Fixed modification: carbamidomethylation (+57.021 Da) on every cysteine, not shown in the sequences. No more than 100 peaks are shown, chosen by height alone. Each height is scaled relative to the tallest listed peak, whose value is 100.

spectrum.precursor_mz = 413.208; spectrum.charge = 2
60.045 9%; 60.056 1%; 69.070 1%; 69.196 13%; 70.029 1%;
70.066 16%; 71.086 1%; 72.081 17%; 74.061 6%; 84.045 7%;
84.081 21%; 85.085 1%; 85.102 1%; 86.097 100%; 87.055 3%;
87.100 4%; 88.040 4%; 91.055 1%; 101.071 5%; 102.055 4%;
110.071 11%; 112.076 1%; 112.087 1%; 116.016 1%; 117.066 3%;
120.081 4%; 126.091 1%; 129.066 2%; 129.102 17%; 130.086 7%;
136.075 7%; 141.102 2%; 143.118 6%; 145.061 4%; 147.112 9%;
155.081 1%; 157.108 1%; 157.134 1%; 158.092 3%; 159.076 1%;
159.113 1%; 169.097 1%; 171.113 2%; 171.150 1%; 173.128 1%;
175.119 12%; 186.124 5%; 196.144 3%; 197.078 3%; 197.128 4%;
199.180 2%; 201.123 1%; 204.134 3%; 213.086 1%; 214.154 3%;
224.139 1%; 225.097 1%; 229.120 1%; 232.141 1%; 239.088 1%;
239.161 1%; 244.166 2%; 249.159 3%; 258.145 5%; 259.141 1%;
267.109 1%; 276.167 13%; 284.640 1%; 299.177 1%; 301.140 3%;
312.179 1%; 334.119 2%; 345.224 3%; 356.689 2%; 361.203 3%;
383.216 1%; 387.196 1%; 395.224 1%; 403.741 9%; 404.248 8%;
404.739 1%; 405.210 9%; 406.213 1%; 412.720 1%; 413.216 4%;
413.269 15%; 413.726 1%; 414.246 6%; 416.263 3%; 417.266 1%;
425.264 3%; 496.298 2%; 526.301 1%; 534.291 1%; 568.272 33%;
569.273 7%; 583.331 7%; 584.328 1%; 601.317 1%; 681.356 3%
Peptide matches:
  SGIYETR, confident, 98%
Chemical formula: C35H56N10O13
Monoisotopic mass: 824.4028 Da
Explained intensity: 47%
Bond coverage: 5 of 6
Order taken from the database: S1-G2
Assigned peaks:
y1: 175.119
y2: 276.167
y3: 405.210
y4: 568.272
y4(2+): 284.640
y5: 681.356
b2: 145.061
b3: 258.145
y1-H2O: 157.108
y1-NH3: 158.092
y2-NH3: 259.141
y3-H2O: 387.196
a1: 60.045
a2: 117.066
internal-GI-CO: 143.118
internal-GI: 171.113
immonium T: 74.061
immonium E-H2O: 84.045
immonium L/I: 86.097
immonium E: 102.055
immonium R-NH3: 112.087
immonium Y: 136.075
immonium L/I iso1: 87.100
y3 iso1: 406.213
y4 iso1: 569.273

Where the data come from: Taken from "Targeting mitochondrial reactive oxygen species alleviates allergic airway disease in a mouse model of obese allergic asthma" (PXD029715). The study's record names Bos taurus and Mus musculus. The study tests whether targeting mitochondrial reactive oxygen species with MitoQuinone alleviates house dust mite induced allergic airway disease in lean (low-fat diet) and obese (high-fat diet) mice. Lung lysates were enriched for cysteine-sulfenylated proteins to profile the airway oxidome across the PBS, HDM and HDM plus MitoQ groups in each diet. Experimental condition: material: lung tissue; extract: DCP-Bio1 pull-down of cysteine-sulfenylated proteins. The sample was digested using trypsin. Instrument for these spectra: Q Exactive Plus.